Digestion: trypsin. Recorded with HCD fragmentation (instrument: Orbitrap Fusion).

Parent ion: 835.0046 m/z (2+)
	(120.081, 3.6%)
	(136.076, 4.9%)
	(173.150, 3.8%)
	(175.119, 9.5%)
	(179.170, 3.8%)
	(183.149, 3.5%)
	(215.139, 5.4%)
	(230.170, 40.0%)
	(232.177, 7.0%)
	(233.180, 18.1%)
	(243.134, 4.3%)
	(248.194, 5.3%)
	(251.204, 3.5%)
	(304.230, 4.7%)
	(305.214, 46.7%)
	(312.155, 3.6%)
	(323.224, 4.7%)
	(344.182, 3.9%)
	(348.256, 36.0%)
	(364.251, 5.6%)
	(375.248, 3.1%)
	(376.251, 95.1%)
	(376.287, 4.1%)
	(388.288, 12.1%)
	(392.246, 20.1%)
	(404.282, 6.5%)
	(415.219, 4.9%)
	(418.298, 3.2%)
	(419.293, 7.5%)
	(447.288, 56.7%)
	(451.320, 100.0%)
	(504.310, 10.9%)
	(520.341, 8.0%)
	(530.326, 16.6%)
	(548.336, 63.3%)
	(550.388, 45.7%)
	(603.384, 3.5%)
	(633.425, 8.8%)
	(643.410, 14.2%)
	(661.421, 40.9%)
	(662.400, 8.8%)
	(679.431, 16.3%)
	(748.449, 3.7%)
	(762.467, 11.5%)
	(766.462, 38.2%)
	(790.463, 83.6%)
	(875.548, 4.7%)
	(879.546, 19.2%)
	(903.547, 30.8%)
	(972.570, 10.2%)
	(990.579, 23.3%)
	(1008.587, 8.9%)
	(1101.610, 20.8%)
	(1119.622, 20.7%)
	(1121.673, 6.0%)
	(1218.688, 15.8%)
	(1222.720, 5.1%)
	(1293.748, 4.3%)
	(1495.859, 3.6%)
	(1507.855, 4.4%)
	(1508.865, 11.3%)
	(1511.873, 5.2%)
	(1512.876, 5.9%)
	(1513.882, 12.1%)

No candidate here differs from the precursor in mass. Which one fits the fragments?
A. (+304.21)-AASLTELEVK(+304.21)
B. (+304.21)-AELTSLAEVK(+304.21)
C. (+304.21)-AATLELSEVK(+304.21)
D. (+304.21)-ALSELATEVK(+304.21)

(C)

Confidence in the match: almost certain, 99%
Annotated peaks: 451.320 y1 | 550.388 y2 | 679.431 y3 | 766.462 y4 | 879.546 y5 | 1008.587 y6 | 1121.673 y7 | 1222.720 y8 | 1293.748 y9 | 376.251 b1 | 447.288 b2 | 548.336 b3 | 661.421 b4 | 790.463 b5 | 903.547 b6 | 990.579 b7 | 1119.622 b8 | 1218.688 b9 | 662.400 y3-NH3 | 748.449 y4-H2O | 530.326 b3-H2O | 643.410 b4-H2O | 972.570 b7-H2O | 1101.610 b8-H2O | 348.256 a1 | 419.293 a2 | 520.341 a3 | 633.425 a4 | 762.467 a5 | 875.548 a6 | 215.139 internal-TL | 243.134 internal-LE | 344.182 internal-TLE | 415.219 internal-ATLE | 305.214 tag ion